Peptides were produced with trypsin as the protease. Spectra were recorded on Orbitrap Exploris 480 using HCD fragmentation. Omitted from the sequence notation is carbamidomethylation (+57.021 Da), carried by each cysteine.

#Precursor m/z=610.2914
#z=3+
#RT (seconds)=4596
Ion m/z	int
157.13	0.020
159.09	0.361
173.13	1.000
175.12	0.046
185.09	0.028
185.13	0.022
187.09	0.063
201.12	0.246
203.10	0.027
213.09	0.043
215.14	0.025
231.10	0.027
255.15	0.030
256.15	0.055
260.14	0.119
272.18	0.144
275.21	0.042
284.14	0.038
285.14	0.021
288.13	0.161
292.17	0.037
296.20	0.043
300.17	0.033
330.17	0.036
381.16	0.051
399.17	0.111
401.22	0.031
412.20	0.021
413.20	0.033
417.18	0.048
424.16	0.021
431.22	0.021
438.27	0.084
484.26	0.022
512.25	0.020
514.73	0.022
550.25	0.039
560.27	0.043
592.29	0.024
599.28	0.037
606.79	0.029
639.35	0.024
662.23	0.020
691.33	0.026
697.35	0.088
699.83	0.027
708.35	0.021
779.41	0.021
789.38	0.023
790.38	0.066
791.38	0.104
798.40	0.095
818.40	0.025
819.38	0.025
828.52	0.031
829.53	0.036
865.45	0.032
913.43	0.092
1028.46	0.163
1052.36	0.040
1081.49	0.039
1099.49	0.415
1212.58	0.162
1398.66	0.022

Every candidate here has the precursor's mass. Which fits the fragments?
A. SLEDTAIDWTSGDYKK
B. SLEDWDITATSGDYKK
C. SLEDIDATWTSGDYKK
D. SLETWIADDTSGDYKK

(D)

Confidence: near certain, 99%
Annotation:
int(IA-CO): 157.13
immonium W: 159.09
a(2): 173.13
int(IA): 185.13
b(2): 201.12
int(ET-CO): 203.10
int(ET-H2O): 213.09
int(ET): 231.10
int(TW-CO): 260.14
int(WI-CO): 272.18
y(2): 275.21
int(TW): 288.13
int(YK): 292.17
int(WI): 300.17
b(3): 330.17
int(ETW-H2O): 399.17
int(TWI): 401.22
b(4)-H2O: 413.20
int(ETW): 417.18
b(4): 431.22
y(3): 438.27
y(9)++: 514.73
y(10)++: 550.25
b(5)-H2O: 599.28
y(11)++: 606.79
y(6): 697.35
y(12)++: 699.83
y(7): 798.40
y(8): 913.43
y(9): 1028.46
y(10)-H2O: 1081.49
y(10): 1099.49
y(11): 1212.58
y(12): 1398.66